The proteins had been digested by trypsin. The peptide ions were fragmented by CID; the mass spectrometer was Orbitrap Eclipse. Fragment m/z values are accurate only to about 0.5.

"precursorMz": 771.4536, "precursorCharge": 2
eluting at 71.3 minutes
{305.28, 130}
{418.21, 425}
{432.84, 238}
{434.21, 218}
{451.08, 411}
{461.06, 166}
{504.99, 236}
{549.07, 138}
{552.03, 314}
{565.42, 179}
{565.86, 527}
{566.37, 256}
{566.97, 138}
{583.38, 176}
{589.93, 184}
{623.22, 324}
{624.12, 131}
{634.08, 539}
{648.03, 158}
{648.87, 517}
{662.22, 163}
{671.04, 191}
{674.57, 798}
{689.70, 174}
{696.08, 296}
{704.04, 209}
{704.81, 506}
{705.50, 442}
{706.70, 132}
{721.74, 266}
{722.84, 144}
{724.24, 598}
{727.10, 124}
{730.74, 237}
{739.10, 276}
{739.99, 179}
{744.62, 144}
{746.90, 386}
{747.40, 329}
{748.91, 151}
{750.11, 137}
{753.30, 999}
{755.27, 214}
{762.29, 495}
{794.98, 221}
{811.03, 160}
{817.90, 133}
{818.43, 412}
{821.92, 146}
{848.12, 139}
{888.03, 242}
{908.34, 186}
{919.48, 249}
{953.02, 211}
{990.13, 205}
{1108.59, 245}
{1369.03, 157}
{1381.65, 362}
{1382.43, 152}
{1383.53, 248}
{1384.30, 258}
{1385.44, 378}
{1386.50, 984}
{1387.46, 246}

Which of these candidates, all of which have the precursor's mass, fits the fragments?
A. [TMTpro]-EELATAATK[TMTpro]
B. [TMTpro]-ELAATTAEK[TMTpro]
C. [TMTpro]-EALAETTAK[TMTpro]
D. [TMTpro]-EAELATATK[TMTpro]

The answer is D, [TMTpro]-EAELATATK[TMTpro].

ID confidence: 99%
Annotated peaks:
434.21 → b1 or y1-NH3
451.08 → y1
504.99 → b2
552.03 → y2
623.22 → y3
624.12 → y3 13C
634.08 → b3
724.24 → y4
747.40 → b4
762.29 → prec-H2O++
818.43 → b5
908.34 → y6
919.48 → b6
1108.59 → y8